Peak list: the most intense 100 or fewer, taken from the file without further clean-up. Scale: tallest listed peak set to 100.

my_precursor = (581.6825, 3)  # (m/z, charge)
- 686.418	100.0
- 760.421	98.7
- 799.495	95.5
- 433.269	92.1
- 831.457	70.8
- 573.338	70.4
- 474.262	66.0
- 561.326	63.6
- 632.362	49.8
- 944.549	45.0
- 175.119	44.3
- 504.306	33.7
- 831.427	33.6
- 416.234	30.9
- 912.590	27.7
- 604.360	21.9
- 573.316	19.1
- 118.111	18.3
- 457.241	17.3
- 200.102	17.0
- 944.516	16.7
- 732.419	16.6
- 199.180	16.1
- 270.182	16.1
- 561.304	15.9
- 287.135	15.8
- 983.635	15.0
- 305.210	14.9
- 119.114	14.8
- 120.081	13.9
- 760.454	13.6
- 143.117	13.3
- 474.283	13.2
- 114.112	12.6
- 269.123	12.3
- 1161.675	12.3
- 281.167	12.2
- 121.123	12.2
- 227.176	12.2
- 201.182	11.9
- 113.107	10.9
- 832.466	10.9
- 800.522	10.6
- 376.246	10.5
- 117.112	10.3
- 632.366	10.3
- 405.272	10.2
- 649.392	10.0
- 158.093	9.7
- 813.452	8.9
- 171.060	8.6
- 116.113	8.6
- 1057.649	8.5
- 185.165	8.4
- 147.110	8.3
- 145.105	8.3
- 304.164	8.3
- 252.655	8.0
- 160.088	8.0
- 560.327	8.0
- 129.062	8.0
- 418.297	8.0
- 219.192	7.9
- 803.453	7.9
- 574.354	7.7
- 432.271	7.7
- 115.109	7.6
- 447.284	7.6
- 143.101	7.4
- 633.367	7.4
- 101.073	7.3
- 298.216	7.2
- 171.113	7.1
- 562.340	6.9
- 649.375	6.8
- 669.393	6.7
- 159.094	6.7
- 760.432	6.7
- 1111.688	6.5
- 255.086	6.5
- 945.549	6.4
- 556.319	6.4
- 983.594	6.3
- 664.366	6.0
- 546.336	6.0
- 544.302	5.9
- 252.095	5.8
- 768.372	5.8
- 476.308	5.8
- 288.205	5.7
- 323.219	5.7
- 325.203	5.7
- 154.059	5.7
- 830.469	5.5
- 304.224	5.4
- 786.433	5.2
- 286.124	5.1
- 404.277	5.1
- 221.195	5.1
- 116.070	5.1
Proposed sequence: [iTRAQ8plex]-QAGAQALILVGLER (0.99)
PTMs: an iTRAQ 8-plex tag on the N-terminus; Molecular formula: C70[13C]7H135N22[15N]O22; Calculated mass: 1742.0357 Da; Mass error: -5.8 ppm; Share of listed intensity explained: 67%; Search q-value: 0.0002; Protein's organism: Mus musculus; Residues whose order the peaks leave open: G11-L12
Labelled peaks:
113.107: reporter
114.112: reporter
115.109: reporter
116.113: reporter
117.112: reporter
118.111: reporter
119.114: reporter
121.123: reporter
143.117: internal GL-28
158.093: y1-17
171.113: internal GL
175.119: y1
199.180: internal LI-28
200.102: internal AQ
227.176: internal LI
270.182: internal LVG
287.135: y2-17
304.164: y2
305.210: cleaved tag
405.272: a1
433.269: b1
457.241: y4-17
474.262: y4
476.308: a2
504.306: b2
544.302: b3-17
556.319: y5-17
561.326: b3
573.338: y5
632.366: b4
633.367: b4 M+1
669.393: y6-17
686.418: y6
760.421: b5
799.495: y7
813.452: b6-18
831.457: b6
832.466: b6 M+1
912.590: y8
944.549: b7
945.549: b7 M+1
983.635: y9
1057.649: b8
1111.688: y10

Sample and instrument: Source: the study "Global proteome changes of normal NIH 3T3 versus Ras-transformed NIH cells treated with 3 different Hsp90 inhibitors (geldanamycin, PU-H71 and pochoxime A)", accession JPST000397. The sample was prepared from Mus musculus. Conditions of this sample: material: cultured fibroblast cells; time: 24 h treatment; medium: DMEM with 10% fetal bovine serum; mixed in run: normal NIH-3T3 and Ras-transformed NIH-3T3 cells treated with vehicle (DMSO), geldanamycin, PU-H71 or pochoxime A. The sample was digested using trypsin. Run on TripleTOF 5600.